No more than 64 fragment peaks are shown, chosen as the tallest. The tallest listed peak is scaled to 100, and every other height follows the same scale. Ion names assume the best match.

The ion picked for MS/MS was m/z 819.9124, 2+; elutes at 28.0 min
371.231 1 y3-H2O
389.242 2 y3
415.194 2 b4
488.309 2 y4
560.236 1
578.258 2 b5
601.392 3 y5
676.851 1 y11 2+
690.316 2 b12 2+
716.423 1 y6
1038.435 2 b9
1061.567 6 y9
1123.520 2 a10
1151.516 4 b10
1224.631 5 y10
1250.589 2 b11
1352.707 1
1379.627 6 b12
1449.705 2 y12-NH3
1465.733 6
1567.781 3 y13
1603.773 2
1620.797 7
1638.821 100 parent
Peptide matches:
* ATNQYGC[Carbamidomethyl]KDIVEIK (confident)
Modified residues: carbamidomethylation on C7
Chemical formula: C70H115N19O24S
Calculated mass: 1637.8083 Da
Mass error: +1.2 ppm
Share of listed intensity explained: 89%
Bonds covered: 9 of 13
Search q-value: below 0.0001
From protein: Gliding motility-associated C-terminal domain-containing protein (D1632_03320, A0A3M7LHI1)
Protein positions: 358-371
Organism: Chryseobacterium nematophagum

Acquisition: Origin (species): Chryseobacterium nematophagum. The digesting enzyme was trypsin. The mass spectrometer used for acquisition was timsTOF HT.